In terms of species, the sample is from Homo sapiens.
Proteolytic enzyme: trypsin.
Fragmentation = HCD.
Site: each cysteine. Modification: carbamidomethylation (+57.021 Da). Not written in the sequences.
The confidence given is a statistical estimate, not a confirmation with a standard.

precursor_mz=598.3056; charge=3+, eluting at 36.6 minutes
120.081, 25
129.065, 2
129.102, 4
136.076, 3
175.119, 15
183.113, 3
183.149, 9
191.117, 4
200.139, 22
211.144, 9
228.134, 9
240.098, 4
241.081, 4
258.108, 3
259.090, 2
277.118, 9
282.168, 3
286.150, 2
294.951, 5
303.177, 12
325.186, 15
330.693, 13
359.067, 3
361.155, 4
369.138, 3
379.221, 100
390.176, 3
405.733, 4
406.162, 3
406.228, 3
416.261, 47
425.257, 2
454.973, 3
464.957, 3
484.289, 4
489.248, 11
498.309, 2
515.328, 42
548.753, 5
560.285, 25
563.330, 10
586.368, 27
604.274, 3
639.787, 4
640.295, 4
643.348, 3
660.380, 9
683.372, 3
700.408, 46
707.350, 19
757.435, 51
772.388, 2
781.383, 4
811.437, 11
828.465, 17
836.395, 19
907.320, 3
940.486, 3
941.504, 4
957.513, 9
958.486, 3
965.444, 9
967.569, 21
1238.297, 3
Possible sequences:
* KM(+15.99)NVAFEEQNAVLQR: secure
Elemental formula: C76H125N23O25S
Theoretical neutral mass: 1791.8938 Da
Protein: SWI/SNF-related matrix-associated actin-dependent regulator of chromatin subfamily E member 1-related (HMG20B, Q9P0W2)
Organism: Homo sapiens
Residues whose order the peaks leave open: K1-N3
Peak assignments: [(175.12, "y1"), (303.18, "y2"), (416.26, "y3"), (515.33, "y4"), (586.37, "y5"), (700.41, "y6"), (828.47, "y7"), (957.51, "y8"), (390.18, "b3"), (489.25, "b4"), (560.29, "b5"), (707.35, "b6"), (836.40, "b7"), (965.44, "b8"), (604.27, "b10(2+)"), (639.79, "b11(2+)"), (286.15, "y2-NH3"), (498.31, "y4-NH3"), (811.44, "y7-NH3"), (406.23, "y7-NH3(2+)"), (940.49, "y8-NH3"), (240.10, "internal EQ-H2O"), (241.08, "internal EE-H2O"), (258.11, "internal EQ"), (259.09, "internal EE"), (277.12, "internal FE"), (361.16, "internal M(+15.99)NV"), (406.16, "internal FEE"), (120.08, "imm F"), (640.30, "b11(2+) isotope")]